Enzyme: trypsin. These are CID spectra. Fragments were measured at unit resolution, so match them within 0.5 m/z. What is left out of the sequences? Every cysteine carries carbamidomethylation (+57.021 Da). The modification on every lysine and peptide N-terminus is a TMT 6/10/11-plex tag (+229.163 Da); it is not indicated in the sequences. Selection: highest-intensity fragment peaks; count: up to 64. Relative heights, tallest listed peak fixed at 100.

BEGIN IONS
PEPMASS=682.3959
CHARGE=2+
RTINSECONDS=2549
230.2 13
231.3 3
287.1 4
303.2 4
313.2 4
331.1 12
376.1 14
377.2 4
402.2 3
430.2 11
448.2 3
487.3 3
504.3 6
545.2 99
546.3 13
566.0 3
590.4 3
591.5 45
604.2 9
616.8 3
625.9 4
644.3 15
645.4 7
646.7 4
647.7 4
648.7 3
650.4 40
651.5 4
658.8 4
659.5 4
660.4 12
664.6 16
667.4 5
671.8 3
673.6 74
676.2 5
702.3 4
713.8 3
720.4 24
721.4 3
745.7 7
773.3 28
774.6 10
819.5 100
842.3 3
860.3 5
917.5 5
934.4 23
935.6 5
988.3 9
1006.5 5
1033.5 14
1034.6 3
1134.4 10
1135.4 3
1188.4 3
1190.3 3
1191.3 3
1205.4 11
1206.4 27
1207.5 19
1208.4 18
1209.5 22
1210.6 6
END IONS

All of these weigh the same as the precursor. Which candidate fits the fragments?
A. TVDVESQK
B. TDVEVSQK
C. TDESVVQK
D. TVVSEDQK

Candidate A.

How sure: 99%
Fragment ions: a1 at 303.2; b1 at 331.1; y1 at 376.1; y1 isotope at 377.2; a2 at 402.2; b2 at 430.2; y2 at 504.3; b3 at 545.2; b3 isotope at 546.3; b4 at 644.3; b4 isotope at 645.4; p-H2O++ at 673.6; y4-H2O at 702.3; y4 at 720.4; y4 isotope at 721.4; b5 at 773.3; y5 at 819.5; b6-H2O at 842.3; b6 at 860.3; y6 at 934.4; y6 isotope at 935.6; b7 at 988.3; y7 at 1033.5; y7 isotope at 1034.6